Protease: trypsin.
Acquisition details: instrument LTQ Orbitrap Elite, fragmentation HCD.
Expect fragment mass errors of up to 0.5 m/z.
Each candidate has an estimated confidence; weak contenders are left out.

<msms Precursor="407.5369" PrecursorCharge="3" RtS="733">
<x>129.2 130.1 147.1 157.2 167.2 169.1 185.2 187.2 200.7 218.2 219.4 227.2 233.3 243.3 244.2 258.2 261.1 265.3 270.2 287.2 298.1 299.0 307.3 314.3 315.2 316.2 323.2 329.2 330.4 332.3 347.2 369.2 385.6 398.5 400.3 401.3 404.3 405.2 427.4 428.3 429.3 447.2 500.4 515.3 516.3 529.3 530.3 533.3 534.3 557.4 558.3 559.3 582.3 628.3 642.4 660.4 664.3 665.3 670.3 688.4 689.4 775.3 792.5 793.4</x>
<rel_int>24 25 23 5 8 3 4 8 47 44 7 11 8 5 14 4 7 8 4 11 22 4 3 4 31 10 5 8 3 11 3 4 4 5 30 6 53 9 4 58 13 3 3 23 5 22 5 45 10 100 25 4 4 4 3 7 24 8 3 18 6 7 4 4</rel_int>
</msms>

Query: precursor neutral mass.
The calculation (m/z − 1.00728) × 3 returns 1219.589 Da.

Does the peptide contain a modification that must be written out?
No, nothing to report.

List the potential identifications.
SRAIEMEGEAK
How sure: very strong

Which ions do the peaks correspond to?
129.2 [y1-H2O], 147.1 [y1], 218.2 [y2], 227.2 [b2-NH3], 244.2 [b2], 287.2 [a3], 315.2 [b3], 329.2 [y3-H2O], 347.2 [y3], 400.3 [a4 or b7-H2O^2+], 404.3 [y4], 405.2 [y4 M+1], 428.3 [b4], 429.3 [b4 M+1], 515.3 [y5-H2O], 533.3 [y5], 534.3 [y5 M+1], 557.4 [b5], 558.3 [b5 M+1], 664.3 [y6], 665.3 [y6 M+1], 670.3 [b6-H2O], 688.4 [b6], 689.4 [b6 M+1], 793.4 [y7]

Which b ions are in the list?
b2, b3, b4, b5 and b6.

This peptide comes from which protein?
Band 7 protein (Ccel_1382, B8I1D8, Ruminiclostridium cellulolyticum), residues 340 to 350.

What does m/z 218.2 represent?
The annotation at m/z 218.2 is y2, which stands for the last 2 residues (AK), charge 1+.